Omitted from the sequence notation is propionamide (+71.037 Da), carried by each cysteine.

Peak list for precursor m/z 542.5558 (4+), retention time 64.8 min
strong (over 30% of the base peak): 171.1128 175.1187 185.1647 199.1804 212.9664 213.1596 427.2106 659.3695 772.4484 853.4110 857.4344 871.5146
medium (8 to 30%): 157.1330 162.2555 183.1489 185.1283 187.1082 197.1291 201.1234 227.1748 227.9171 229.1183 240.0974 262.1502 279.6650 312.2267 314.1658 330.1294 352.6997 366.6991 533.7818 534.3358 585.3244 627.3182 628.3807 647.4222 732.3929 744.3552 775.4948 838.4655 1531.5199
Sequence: LALHVLQQQGLIPEHVESR 0.90
Modifications: none
Explained intensity: 27%
Bonds covered: 7 of 18
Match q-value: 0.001
Source protein: Dysferlin (DYSF, A6QQP7)
Taxon: Bos taurus
Measured neutral mass: 2166.194 Da
Peak annotations: 175.1187 -> y1, 262.1502 -> y2, 627.3182 -> y5, 314.1658 -> y5(2+), 853.4110 -> y7, 427.2106 -> y7(2+), 185.1283 -> b2, 534.3358 -> b5, 647.4222 -> b6, 157.1330 -> a2

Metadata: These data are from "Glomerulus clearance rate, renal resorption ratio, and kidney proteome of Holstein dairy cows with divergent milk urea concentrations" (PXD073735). The sample is from Bos taurus. Recorded for this sample: strain: German Holstein; material: kidney cortex and medulla; medium: total mixed ration, 15% crude protein. The protease used was trypsin. Data acquired on Q Exactive HF.